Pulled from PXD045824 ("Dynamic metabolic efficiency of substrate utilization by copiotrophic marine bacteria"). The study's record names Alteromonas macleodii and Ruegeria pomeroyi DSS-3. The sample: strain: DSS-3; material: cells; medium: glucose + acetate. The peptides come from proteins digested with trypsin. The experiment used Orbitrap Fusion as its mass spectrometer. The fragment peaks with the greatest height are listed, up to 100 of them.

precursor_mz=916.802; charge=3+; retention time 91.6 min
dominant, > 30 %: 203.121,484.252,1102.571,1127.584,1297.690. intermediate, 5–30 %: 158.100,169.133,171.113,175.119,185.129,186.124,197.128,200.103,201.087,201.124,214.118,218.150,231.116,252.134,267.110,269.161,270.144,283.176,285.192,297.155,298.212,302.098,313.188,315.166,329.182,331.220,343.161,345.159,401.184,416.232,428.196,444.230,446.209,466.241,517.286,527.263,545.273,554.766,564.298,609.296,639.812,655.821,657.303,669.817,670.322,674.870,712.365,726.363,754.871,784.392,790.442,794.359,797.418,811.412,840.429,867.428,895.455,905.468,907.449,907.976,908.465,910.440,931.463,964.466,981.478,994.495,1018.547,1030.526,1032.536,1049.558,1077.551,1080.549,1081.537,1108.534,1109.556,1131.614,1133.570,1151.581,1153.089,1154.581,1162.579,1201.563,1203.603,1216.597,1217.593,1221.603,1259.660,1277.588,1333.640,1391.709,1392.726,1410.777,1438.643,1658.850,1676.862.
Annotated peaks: {"y2 +AK": 218.150, "y4 +HE": 484.252, "y7 +NSV": 784.392, "y8 +F": 931.463, "y8++": 466.241, "y9 +V": 1030.526, "y10 +P": 1127.584, "y10++": 564.298, "y12 +GL": 1297.690, "y13 +L": 1410.777, "y15 +EH": 1676.862, "y21++": 1102.571, "y22++ +T": 1153.089, "y25++ +GGV": 1259.660, "b2 +MV": 231.116, "b4 +GG": 345.159, "b5 +V": 444.230, "b6 +T": 545.273, "b13": 1201.563, "b14++ +H": 669.817, "b15++ +L": 726.363, "b16++ +G": 754.871, "b17++ +L": 811.412, "y2-NH3": 201.124, "y3-H2O": 329.182, "y10-H2O": 1109.556, "y15-H2O": 1658.850, "y16-H2O++": 895.455, "b6-H2O": 527.263, "b10-NH3": 867.428, "a2": 203.121, "a5": 416.232, "internal-PV-CO": 169.133, "internal-LG": 171.113, "internal-GK": 186.124, "internal-PV": 197.128, "internal-EA": 201.087, "internal-VGG": 214.118, "internal-EH": 267.110, "internal-PGK": 283.176, "internal-VGGV": 313.188, "internal-GGVT": 315.166, "b14++ 13C": 670.322}
Peptide call: MVGGVTPGKGGMEHLGLPVFNSVHEAK
ID confidence: 0.99
Modifications: none
Elemental formula: C121H194N34O35S2
Share of listed intensity explained: 55%
From protein: Succinate--CoA ligase [ADP-forming] subunit alpha (sucD, Q5LXC5)
Organism: Ruegeria pomeroyi
Neutral mass: 2747.384 Da